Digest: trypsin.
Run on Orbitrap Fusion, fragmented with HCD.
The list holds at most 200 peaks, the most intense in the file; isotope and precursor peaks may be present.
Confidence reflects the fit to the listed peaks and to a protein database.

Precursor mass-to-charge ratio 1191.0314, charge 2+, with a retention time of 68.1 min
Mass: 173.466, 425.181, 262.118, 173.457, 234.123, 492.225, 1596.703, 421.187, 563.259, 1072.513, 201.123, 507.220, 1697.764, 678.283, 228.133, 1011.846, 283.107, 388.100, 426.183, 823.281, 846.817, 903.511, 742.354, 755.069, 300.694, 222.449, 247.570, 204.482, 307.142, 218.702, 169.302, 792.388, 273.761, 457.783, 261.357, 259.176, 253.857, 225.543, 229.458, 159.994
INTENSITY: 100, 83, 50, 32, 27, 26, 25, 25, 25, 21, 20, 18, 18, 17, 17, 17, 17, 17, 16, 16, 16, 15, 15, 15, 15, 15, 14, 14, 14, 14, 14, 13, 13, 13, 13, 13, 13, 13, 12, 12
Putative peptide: NFYVC[+57.0215]TGTNYQEILDAAGGC[+57.0215]K
Conf.: probable, 90%
Molecular formula: C102H153N27O35S2 | Calculated mass: 2380.0464 Da | Precursor error: +0.8 ppm | Bonds covered: 9 of 20 | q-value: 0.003 | Residues whose order the peaks leave open: N1-F2, V4-C5, G7-L14, C20-K21
Assigned peaks:
  425.181 b(3)
  262.118 b(2)
  234.123 a(2)
  492.225 y(5)
  1596.703 y(15)
  421.187 y(4)
  563.259 y(6)
  507.220 b(4)-NH3
  1697.764 y(16)
  678.283 y(7)
  426.183 b(3) isotope
  307.142 y(2)